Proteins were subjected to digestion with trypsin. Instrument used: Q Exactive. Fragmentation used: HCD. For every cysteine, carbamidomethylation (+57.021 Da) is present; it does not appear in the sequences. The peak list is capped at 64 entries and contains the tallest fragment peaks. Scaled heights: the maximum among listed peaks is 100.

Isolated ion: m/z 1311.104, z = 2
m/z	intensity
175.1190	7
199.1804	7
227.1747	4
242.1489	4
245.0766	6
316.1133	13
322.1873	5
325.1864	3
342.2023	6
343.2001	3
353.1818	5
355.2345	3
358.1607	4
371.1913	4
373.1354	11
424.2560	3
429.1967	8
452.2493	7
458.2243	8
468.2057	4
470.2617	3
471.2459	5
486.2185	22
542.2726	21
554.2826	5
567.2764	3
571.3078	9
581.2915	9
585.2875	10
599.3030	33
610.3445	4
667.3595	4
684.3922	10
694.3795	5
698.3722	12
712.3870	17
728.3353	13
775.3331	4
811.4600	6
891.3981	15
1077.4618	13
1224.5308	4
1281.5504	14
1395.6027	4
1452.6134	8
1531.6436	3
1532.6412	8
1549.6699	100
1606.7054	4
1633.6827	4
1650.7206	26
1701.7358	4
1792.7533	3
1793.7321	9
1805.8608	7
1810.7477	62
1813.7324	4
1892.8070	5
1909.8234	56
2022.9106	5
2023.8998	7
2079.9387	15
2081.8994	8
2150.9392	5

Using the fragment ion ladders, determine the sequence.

At charge 2+, a precursor m/z of 1311.104 gives a neutral mass of 2620.193 Da.

From the C-terminus, the y series, with water plus one proton (19.018) as its origin:
y1 175.1190: +156.1012 = R
y2 322.1873: +147.0683 = F
y ion 728.3353: +406.1480 = a gap of unknown composition
y ion 891.3981: +163.0628 = Y
y ion 1077.4618: +186.0637 = a gap consistent with W, or A + D, or E + G
y ion 1224.5308: +147.0690 = F
y ion 1281.5504: +57.0196 = G
y ion 1395.6027: +114.0523 = N
y ion 1452.6134: +57.0107 = G
y ion 1549.6699: +97.0565 = P
y ion 1650.7206: +101.0507 = T
y ion 1810.7477: +160.0271 = C(+57.02)
y ion 1909.8234: +99.0757 = V
y ion 2022.9106: +113.0872 = L/I
How far from the last y ion to MH+? 598.29 = a gap of unknown composition

The b ions, taken from the N-terminus, build up from a proton (1.007):
b2 227.1747: +226.1674 = a gap consistent with L/I + L/I
b3 342.2023: +115.0276 = D
b4 471.2459: +129.0436 = E
b ion 599.3030: +128.0571 = a gap consistent with Q, or A + G
b ion 712.3870: +113.0840 = L/I
b ion 811.4600: +99.0730 = V
b ion 2079.9387: +1268.4787 = a gap of unknown composition

Across the two ladders, b 2079.9387 to the complement of y 728.3353: 186.07 = a gap consistent with W, or A + D, or E + G
Across the two ladders, b 2079.9387 to the complement of y 322.1873: 220.08 = a gap consistent with G + Y

These steps get as far as <226.1674>DE<128.0571>LVCTPGNGF<186.0637>Y<186.07><220.08>FR, leaving the gaps open. Any L could be I.

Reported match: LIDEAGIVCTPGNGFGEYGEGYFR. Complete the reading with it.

- LI: calculated 226.168, observed 226.1674
- AG: calculated 128.059, observed 128.0571
- GE: calculated 186.064, observed 186.0637
- GE: calculated 186.064, observed 186.07
- GY: calculated 220.085, observed 220.08
Peptide mass: 2620.190 Da (calculated).

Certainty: 0.99
Peak annotations:
| m/z | ion |
|---|---|
| 175.1190 | y(1) |
| 322.1873 | y(2) |
| 728.3353 | y(6) |
| 891.3981 | y(7) |
| 1077.4618 | y(9) |
| 1224.5308 | y(10) |
| 1281.5504 | y(11) |
| 1395.6027 | y(12) |
| 1452.6134 | y(13) |
| 1549.6699 | y(14) |
| 775.3331 | y(14)++ |
| 1650.7206 | y(15) |
| 1810.7477 | y(16) |
| 1909.8234 | y(17) |
| 2022.9106 | y(18) |
| 2150.9392 | y(20) |
| 227.1747 | b(2) |
| 342.2023 | b(3) |
| 471.2459 | b(4) |
| 599.3030 | b(6) |
| 712.3870 | b(7) |
| 811.4600 | b(8) |
| 2079.9387 | b(20) |
| 1531.6436 | y(14)-H2O |
| 1532.6412 | y(14)-NH3 |
| 1633.6827 | y(15)-NH3 |
| 1792.7533 | y(16)-H2O |
| 1793.7321 | y(16)-NH3 |
| 1892.8070 | y(17)-NH3 |
| 581.2915 | b(6)-H2O |
| 694.3795 | b(7)-H2O |
| 199.1804 | a(2) |
| 571.3078 | a(6) |
| 684.3922 | a(7) |
| 242.1489 | AGI internal |
| 245.0766 | DE internal |
| 316.1133 | DEA internal |
| 358.1607 | IDE internal |
| 371.1913 | EAGI internal |
| 373.1354 | DEAG internal |
| 429.1967 | IDEA internal |
| 2023.8998 | y(18) 13C |